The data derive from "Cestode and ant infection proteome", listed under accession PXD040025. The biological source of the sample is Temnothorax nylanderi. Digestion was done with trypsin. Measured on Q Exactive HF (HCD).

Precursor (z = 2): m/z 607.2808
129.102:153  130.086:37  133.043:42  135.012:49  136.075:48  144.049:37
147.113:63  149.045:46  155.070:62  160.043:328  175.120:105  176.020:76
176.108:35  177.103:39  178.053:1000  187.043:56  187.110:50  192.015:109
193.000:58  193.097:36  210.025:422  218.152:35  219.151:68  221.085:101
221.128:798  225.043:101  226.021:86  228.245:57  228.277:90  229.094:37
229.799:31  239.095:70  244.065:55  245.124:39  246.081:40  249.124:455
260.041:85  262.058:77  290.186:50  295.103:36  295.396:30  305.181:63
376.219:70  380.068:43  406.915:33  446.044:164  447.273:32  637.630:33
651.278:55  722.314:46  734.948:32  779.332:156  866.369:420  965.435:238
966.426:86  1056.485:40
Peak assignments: 147.113 [y1 +K] | 218.152 [y2 +A] | 305.181 [y3 +S] | 376.219 [y4 +A] | 651.278 [y6 +C[Carbamidomethyl]D] | 722.314 [y7 +A] | 779.332 [y8 +G] | 866.369 [y9 +S] | 965.435 [y10 +V] | 249.124 [b2 +TF] | 129.102 [y1-H2O] | 130.086 [y1-NH3] | 221.128 [a2] | 133.043 [C(cam) immonium]
Top hit: TFVSGAC[Carbamidomethyl]DASAK
How sure: confident
PTMs: carbamidomethylation on C7
Precursor error: +2.1 ppm
Intensity explained: 39%
Bonds covered: 9 of 11
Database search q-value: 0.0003
Neutral mass: 1212.547 Da
Order not shown by the fragments: T1-F2, C7-D8